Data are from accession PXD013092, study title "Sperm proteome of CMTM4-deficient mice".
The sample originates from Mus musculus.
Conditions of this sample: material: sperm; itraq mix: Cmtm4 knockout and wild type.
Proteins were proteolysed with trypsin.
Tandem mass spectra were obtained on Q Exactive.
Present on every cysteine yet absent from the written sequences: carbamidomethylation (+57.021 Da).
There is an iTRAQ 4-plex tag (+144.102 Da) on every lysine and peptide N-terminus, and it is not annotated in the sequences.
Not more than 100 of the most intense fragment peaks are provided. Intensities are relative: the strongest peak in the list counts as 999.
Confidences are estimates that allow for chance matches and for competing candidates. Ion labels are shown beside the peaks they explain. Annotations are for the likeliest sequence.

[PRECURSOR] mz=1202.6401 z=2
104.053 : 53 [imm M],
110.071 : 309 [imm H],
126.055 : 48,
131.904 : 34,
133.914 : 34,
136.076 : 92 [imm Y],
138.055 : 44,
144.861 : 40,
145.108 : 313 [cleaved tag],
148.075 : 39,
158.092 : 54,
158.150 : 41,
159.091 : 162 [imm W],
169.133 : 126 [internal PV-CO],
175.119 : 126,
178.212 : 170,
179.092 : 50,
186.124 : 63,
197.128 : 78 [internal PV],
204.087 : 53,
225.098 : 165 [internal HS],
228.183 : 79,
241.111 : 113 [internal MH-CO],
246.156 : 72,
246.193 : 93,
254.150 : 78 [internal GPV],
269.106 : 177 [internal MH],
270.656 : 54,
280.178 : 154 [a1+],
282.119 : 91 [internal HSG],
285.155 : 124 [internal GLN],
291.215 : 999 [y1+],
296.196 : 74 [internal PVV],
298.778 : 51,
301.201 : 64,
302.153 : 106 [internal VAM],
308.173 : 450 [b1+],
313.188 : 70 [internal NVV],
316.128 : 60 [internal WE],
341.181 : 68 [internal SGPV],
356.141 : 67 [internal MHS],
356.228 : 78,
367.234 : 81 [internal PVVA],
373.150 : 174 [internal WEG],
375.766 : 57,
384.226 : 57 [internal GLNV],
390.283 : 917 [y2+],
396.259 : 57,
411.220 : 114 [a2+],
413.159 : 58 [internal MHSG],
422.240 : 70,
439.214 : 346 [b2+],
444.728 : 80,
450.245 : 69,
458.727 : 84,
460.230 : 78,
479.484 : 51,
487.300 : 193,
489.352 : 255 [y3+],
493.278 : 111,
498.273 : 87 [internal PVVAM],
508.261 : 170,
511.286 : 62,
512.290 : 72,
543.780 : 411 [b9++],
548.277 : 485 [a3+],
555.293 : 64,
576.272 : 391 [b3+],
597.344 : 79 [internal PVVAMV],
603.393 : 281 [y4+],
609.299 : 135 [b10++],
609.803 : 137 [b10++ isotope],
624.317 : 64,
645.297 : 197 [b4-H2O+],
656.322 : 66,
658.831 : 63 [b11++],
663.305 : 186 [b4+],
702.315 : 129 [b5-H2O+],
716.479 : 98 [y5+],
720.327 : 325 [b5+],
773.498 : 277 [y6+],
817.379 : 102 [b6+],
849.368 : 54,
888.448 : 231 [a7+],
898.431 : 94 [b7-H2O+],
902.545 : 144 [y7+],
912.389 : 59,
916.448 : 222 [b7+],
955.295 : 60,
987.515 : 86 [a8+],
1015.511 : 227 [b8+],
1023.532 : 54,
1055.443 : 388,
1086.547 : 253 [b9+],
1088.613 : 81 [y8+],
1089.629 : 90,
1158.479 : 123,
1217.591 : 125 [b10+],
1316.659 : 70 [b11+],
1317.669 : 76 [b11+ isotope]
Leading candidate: YMHSGPVVAMVWEGLNVVK [almost certain]
PTMs: only the fixed ones
Chemical formula: C105[13C]6H174N26[15N]2O27S2
Calculated monoisotopic mass: 2403.2687 Da
Bonds covered: 18 of 18
Neutral mass: 2403.266 Da
Order taken from the database: none